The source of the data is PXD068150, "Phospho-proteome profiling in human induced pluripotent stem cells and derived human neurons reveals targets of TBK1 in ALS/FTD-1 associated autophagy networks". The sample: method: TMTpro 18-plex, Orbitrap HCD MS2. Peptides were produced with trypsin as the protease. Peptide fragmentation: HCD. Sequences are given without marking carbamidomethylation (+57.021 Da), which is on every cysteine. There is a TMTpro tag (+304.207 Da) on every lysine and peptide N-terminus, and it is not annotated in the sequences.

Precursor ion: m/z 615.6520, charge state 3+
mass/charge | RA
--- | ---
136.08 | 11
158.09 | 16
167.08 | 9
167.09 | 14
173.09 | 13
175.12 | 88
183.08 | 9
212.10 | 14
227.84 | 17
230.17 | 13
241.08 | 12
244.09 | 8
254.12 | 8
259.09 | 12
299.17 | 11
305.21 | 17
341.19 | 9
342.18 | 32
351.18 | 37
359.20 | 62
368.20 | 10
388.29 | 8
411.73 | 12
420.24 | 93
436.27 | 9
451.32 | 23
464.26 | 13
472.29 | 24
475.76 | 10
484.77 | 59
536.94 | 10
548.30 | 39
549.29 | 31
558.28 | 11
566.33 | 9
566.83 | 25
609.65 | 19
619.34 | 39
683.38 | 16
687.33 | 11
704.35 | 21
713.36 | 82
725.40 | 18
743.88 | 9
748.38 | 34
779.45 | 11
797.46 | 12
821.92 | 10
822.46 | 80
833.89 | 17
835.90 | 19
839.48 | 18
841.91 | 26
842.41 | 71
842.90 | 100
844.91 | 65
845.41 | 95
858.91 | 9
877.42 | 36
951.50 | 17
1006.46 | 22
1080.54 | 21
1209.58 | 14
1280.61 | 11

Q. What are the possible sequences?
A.
1. DQAEEEPNRIPSR, very high

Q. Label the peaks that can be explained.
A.
| m/z | ion |
|---|---|
| 158.09 | y1-NH3+ |
| 175.12 | y1+ |
| 212.10 | internal-PN |
| 241.08 | internal-EE-H2O |
| 259.09 | internal-EE |
| 305.21 | whole tag |
| 341.19 | y3-H2O+ |
| 342.18 | y3-NH3+ |
| 359.20 | y3+ |
| 368.20 | internal-PNR |
| 411.73 | y7-NH3++ |
| 420.24 | b1+ |
| 472.29 | y4+ |
| 475.76 | y8-H2O++ |
| 484.77 | y8++ |
| 548.30 | b2+ |
| 549.29 | y9++ |
| 609.65 | precursor-H2O+++ |
| 619.34 | b3+ |
| 687.33 | b9++ |
| 704.35 | y12-H2O++ |
| 713.36 | y12++ |
| 725.40 | y6-NH3+ |
| 743.88 | b10++ |
| 748.38 | b4+ |
| 822.46 | y7-NH3+ |
| 839.48 | y7+ |
| 877.42 | b5+ |
| 951.50 | y8-NH3+ |
| 1006.46 | b6+ |
| 1080.54 | y9-NH3+ |
| 1209.58 | y10-NH3+ |
| 1280.61 | y11-NH3+ |

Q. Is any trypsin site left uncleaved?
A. 1 in total, after R9.

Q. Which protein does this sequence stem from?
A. Mediator of DNA damage checkpoint protein 1 (MDC1, Q14676), residues 1867 to 1879.

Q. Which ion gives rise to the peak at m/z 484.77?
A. The peak at m/z 484.77 belongs to y8++, i.e. the last 8 residues (EPNRIPSR), charge 2+.